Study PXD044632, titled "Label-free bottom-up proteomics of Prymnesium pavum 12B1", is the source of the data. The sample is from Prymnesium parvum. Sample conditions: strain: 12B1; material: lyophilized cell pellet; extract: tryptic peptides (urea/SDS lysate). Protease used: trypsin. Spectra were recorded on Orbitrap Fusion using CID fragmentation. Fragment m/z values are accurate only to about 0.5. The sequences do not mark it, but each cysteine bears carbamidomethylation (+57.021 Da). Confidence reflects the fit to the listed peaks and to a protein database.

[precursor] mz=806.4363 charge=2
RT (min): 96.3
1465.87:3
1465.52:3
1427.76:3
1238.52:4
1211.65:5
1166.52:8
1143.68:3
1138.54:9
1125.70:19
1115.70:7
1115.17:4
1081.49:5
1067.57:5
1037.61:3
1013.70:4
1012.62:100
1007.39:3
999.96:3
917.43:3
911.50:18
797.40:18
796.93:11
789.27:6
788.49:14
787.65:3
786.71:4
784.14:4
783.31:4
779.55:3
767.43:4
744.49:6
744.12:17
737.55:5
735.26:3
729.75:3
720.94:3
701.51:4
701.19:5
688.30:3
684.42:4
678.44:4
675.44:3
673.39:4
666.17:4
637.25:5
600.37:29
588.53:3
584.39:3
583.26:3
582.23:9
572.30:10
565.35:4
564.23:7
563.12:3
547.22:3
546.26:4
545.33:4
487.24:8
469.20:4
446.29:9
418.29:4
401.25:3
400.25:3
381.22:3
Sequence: SPSSQIPEGAIVWIK (confident)
Modifications: none; Chemical formula: C74H118N18O22; Bond coverage: 6 of 14; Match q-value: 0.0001; From protein: Calmodulin (AB1Y20_001329, A0AB34KD48); Location: 2-16; Organism: Prymnesium parvum
Peak identities: y_3 446.29; y_4 545.33; y_9 1012.62; y_10 1125.70; y_13 1427.76; b_5 487.24; b_6 600.37; b_11 1067.57; b_12 1166.52; b_14 1465.87; b_5-H2O 469.20; b_6-H2O 582.23; a_6 572.30; a_12 1138.54; precursor-H2O 2+ 797.40; y_9 isotope 1013.70